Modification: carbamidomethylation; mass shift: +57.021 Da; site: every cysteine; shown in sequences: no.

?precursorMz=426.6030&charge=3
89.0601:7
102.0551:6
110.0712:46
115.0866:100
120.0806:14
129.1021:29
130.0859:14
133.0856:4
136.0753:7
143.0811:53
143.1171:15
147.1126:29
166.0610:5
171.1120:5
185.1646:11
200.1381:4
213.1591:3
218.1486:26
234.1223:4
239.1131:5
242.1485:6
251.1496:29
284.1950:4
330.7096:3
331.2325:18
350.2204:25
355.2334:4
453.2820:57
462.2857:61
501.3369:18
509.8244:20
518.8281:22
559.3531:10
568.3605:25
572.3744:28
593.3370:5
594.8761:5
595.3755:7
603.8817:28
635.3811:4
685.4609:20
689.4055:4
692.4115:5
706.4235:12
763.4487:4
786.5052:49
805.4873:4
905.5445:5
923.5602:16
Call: AAVLHTLAGLLAK (confidence 99%)
Elemental formula: C59H104N16O15
Calculated mass: 1276.7867 Da
Explained intensity: 89%
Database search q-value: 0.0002
Annotated peaks: 110.0712 [immonium H], 115.0866 [a2], 129.1021 [y1-H2O], 130.0859 [y1-NH3], 143.0811 [b2], 143.1171 [int. AV-CO], 147.1126 [y1], 171.1120 [int. AV], 185.1646 [int. VL-CO], 200.1381 [y2-H2O], 213.1591 [int. VL], 218.1486 [y2], 239.1131 [int. HT], 242.1485 [b3], 251.1496 [int. LH], 284.1950 [int. AVL], 331.2325 [y3], 355.2334 [b4], 453.2820 [y9-H2O++], 462.2857 [y9++], 501.3369 [y5], 509.8244 [y10-H2O++], 518.8281 [y10++], 559.3531 [y11-H2O++], 568.3605 [y11++], 572.3744 [y6], 593.3370 [b6], 594.8761 [y12-H2O++], 595.3755 [y12-H2O++ M+1], 603.8817 [y12++], 685.4609 [y7], 706.4235 [b7], 786.5052 [y8], 905.5445 [y9-H2O], 923.5602 [y9]

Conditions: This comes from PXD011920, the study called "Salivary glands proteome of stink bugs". Comparative proteomics of salivary glands from two phytophagous stink bugs, the invasive brown marmorated stink bug and the native southern green stink bug, to characterise salivary proteins potentially involved in plant-insect interactions. Salivary glands were dissected from mature females of each species and analysed by LC-MS/MS. Experimental condition: material: salivary glands (mature females); extract: soluble protein, trypsin digest. Protease used: trypsin. The instrument in this experiment was Q Exactive Plus.